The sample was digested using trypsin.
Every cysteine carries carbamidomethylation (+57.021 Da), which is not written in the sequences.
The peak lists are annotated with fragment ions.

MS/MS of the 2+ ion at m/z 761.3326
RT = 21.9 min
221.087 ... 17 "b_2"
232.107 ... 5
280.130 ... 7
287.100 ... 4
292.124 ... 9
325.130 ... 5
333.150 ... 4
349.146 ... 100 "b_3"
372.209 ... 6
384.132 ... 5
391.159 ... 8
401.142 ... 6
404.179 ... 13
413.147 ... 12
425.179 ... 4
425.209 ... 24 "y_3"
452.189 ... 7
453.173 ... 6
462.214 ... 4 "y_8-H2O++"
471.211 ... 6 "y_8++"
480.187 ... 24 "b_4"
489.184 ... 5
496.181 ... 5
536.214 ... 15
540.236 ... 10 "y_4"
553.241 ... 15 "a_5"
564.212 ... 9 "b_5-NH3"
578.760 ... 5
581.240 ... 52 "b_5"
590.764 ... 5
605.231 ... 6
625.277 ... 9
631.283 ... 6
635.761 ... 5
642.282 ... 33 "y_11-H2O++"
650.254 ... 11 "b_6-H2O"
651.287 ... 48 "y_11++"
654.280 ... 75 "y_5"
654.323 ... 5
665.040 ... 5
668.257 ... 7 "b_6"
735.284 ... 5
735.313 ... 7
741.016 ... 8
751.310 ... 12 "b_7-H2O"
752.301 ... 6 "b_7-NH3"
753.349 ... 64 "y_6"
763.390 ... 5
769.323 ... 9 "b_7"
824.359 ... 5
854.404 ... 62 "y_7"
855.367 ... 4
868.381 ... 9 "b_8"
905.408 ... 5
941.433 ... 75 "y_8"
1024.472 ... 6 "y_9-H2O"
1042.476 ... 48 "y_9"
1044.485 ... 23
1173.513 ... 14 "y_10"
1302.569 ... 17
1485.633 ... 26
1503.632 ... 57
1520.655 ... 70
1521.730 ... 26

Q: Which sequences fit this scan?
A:
1. GYQMTSTVNDSYR: 99%

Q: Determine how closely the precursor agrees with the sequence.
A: Compared with the calculated m/z (761.3356), the error amounts to -3.9 ppm.